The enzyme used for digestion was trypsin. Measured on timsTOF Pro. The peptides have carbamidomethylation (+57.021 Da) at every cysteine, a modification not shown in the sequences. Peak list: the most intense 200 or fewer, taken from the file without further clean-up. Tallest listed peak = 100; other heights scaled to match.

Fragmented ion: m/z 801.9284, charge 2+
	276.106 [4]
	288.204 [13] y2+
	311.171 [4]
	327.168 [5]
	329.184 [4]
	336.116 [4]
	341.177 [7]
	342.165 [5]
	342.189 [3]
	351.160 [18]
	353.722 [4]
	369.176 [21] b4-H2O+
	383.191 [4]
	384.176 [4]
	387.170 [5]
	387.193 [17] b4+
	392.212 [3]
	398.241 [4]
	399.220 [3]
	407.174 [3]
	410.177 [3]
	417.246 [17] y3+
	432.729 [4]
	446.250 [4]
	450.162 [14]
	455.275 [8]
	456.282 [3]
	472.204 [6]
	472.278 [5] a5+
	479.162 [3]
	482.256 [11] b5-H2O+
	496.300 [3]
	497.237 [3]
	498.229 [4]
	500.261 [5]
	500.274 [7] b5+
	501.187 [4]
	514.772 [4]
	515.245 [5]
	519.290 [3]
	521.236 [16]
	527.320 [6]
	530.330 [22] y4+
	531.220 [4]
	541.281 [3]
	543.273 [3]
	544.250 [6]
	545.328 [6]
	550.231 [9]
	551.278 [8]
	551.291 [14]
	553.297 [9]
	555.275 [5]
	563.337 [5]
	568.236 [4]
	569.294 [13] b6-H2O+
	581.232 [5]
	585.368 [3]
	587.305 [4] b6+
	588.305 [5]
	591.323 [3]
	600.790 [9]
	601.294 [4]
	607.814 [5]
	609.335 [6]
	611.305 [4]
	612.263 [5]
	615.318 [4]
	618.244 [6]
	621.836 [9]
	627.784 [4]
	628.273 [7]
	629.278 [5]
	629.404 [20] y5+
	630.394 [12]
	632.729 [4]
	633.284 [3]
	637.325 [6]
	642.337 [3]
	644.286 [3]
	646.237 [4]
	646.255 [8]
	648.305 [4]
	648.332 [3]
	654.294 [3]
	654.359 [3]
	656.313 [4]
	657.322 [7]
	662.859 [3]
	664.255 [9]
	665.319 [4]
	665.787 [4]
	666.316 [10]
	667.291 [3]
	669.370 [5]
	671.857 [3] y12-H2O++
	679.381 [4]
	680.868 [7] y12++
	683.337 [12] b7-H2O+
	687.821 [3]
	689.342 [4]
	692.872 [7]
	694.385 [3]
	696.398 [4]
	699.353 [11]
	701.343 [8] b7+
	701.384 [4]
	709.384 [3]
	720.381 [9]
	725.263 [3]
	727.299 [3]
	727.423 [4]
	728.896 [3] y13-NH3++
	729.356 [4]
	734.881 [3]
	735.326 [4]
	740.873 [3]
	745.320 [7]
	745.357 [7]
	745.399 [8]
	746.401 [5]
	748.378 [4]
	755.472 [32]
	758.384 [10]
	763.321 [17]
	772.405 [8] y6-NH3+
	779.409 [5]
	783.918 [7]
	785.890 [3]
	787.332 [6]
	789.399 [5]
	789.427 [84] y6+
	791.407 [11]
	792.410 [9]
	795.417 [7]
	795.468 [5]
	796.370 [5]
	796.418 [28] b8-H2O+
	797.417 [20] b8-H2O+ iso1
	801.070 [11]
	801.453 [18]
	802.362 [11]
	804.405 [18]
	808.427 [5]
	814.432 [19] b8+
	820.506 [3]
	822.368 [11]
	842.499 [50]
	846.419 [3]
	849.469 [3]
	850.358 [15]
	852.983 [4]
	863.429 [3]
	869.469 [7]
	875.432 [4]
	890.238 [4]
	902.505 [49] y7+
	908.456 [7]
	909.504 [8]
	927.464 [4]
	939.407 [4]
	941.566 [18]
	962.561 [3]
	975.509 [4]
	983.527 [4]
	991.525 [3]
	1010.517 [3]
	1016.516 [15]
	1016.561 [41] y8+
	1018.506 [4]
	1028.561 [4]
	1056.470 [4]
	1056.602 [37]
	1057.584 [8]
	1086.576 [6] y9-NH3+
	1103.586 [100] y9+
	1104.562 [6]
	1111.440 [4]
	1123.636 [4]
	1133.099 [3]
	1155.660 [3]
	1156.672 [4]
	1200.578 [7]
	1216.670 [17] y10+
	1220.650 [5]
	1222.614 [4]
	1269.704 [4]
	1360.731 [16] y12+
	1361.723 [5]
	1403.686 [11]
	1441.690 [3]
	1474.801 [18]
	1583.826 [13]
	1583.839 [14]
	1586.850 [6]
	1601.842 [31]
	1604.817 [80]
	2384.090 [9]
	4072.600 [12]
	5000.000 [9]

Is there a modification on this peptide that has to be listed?
The answer is no.

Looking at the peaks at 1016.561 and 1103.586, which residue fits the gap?
Spacing 87.025 -> serine (S), residue mass 87.032.

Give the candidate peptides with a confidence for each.
EIGSLSNLCVLEIR (99%)

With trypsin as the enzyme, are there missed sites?
None present.